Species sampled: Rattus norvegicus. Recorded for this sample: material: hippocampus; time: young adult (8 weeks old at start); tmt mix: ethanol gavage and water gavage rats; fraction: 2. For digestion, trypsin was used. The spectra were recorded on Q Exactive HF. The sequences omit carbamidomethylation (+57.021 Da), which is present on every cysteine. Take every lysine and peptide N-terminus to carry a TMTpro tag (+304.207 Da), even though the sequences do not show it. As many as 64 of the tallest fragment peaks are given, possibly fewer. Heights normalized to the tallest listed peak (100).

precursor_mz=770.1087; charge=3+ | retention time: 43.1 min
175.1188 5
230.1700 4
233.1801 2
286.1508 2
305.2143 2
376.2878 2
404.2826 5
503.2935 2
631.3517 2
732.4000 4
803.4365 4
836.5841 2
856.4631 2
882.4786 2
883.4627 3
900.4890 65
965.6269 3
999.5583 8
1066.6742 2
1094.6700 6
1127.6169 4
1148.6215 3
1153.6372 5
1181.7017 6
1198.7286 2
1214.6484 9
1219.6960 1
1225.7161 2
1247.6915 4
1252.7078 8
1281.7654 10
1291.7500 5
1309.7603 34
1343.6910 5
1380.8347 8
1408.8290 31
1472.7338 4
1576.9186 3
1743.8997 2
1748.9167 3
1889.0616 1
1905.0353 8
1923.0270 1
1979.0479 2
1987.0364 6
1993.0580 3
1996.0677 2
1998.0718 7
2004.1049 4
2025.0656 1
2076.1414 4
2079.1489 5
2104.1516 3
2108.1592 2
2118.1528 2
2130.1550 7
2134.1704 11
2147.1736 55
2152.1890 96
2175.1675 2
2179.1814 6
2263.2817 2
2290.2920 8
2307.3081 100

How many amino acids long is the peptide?
15 amino acid residues.

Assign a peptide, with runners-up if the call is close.
VKEESQVPATQTVQR - 0.99

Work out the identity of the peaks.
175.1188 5 y1
230.1700 4 n/a
233.1801 2 n/a
286.1508 2 y2-NH3
305.2143 2 intact tag
376.2878 2 a1
404.2826 5 b1
503.2935 2 y4
631.3517 2 y5
732.4000 4 y6
803.4365 4 y7
836.5841 2 b2
856.4631 2 n/a
882.4786 2 y8-H2O
883.4627 3 y8-NH3
900.4890 65 y8
965.6269 3 b3
999.5583 8 y9
1066.6742 2 a4
1094.6700 6 b4
1127.6169 4 y10
1148.6215 3 n/a
1153.6372 5 n/a
1181.7017 6 b5
1198.7286 2 n/a
1214.6484 9 y11
1219.6960 1 n/a
1225.7161 2 n/a
1247.6915 4 n/a
1252.7078 8 n/a
1281.7654 10 a6
1291.7500 5 b6-H2O
1309.7603 34 b6
1343.6910 5 y12
1380.8347 8 a7
1408.8290 31 b7
1472.7338 4 y13
1576.9186 3 b9
1743.8997 2 n/a
1748.9167 3 n/a
1889.0616 1 b12-H2O
1905.0353 8 y14
1923.0270 1 n/a
1979.0479 2 n/a
1987.0364 6 n/a
1993.0580 3 n/a
1996.0677 2 n/a
1998.0718 7 n/a
2004.1049 4 n/a
2025.0656 1 n/a
2076.1414 4 n/a
2079.1489 5 n/a
2104.1516 3 n/a
2108.1592 2 n/a
2118.1528 2 n/a
2130.1550 7 n/a
2134.1704 11 n/a
2147.1736 55 n/a
2152.1890 96 n/a
2175.1675 2 n/a
2179.1814 6 n/a
2263.2817 2 n/a
2290.2920 8 n/a
2307.3081 100 n/a

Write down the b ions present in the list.
b1, b2, b3, b4, b5, b6, b7 and b9.